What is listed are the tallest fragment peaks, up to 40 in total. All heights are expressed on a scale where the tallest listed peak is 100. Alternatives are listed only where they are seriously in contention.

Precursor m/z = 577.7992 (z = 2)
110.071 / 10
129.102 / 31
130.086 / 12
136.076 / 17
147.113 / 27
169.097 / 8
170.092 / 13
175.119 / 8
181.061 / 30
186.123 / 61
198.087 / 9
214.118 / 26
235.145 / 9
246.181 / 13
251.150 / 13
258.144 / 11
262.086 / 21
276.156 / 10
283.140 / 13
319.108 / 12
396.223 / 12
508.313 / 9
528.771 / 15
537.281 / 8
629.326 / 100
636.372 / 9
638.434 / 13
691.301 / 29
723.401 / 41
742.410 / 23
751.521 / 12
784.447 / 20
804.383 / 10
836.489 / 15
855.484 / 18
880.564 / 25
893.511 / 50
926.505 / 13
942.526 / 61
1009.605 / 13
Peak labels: y1 +K at 147.113, y2 +V at 246.181, y4 +YV at 508.313, y5 +Q at 636.372, y6 +S at 723.401, y7 +L at 836.489, y8 +G at 893.511, b2 +NM(ox) at 262.086, b3 +G at 319.108, y1-H2O at 129.102, y1-NH3 at 130.086, b2-CH4SO at 198.087, GLS internal at 258.144, imm. Y at 136.076
Best candidate: NM(ox)GLSQYVVK
ID confidence: 99%
Not ruled out: -
Mods: oxidation on M2
Mass error: +3.2 ppm
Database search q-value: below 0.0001
Source protein: Succinate--CoA ligase [ADP-forming] subunit beta (sucC, B2UMH5)
Protein positions: 37-46
Protein's organism: Akkermansia muciniphila
Residues the ladder does not order: N1-M2, Y7-V8
Likely co-fragmented peptide: ARVVVLLEEK (2+), giving y2 at 276.156, b6 at 638.434, b7 at 751.521, b8 at 880.564, b9 at 1009.605

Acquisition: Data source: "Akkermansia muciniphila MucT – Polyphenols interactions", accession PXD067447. The biological source of the sample is Akkermansia muciniphila ATCC BAA-835. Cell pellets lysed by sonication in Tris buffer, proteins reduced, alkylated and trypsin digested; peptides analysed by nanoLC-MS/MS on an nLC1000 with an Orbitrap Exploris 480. Experimental condition: strain: MucT (ATCC BAA-835); material: cells; medium: basal medium; treatment: vehicle control; time: 21 h. The proteins underwent trypsin digestion. Recorded with HCD fragmentation (instrument: Orbitrap Exploris 480).